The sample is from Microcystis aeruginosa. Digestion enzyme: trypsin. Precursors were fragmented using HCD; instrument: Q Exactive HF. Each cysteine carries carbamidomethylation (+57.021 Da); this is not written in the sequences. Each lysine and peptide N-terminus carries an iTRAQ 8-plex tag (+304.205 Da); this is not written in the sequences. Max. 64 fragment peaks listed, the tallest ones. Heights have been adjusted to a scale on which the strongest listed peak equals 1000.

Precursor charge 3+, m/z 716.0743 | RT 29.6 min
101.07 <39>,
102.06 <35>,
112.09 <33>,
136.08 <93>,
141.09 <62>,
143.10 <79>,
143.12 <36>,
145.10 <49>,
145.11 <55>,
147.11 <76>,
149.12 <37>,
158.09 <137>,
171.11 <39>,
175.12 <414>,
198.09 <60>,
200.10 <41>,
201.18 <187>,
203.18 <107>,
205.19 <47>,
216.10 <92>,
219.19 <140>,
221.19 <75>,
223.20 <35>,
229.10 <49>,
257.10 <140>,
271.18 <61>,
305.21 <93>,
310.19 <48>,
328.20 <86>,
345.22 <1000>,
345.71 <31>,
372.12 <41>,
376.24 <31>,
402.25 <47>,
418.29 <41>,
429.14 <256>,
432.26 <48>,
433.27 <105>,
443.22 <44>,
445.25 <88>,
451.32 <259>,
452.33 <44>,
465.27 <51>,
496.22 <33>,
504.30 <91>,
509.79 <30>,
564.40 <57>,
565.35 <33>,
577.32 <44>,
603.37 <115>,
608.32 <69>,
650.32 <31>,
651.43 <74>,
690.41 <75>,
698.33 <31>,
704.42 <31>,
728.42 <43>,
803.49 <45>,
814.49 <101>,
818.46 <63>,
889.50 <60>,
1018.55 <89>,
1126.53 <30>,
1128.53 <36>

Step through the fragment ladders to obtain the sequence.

The precursor appears at m/z 716.0743 with charge 3+; its neutral mass is 2145.201 Da.

y ladder, starting at 19.018 for water plus a proton, read from the C-terminus:
y1 451.32: +432.30 = K(+304.21)
y2 564.40: +113.08 = L/I
y3 651.43: +87.03 = S
y4 814.49: +163.06 = Y
From: last y ion; to: whole peptide (MH+); difference: 1331.72 = an unread stretch

b ions: N-terminus first, starting mass one proton (1.007):
b1 433.27: +432.26 = Q with the terminal +304.21
b2 504.30: +71.03 = A
b3 603.37: +99.07 = V
b4 704.42: +101.05 = T
b5 818.46: +114.04 = N
b6 889.50: +71.04 = A

b 889.50 plus y 814.49 differs from the neutral mass plus two protons by 443.23 = an unread stretch

These steps get as far as QAVTNA<gap 443.23>YSLK, leaving the gaps open. Read L as L or I.

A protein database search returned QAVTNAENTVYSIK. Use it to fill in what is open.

Gap 443.23 -> ENTV (443.202)
Total: 2145.189 Da calculated, 2145.201 Da from the precursor.

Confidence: very likely, 90%
Ion assignments:
101.07 → imm. Q
102.06 → imm. E
136.08 → imm. Y
305.21 → whole tag
433.27 → b1
451.32 → y1
504.30 → b2
564.40 → y2
603.37 → b3
651.43 → y3
704.42 → b4
814.49 → y4
818.46 → b5
889.50 → b6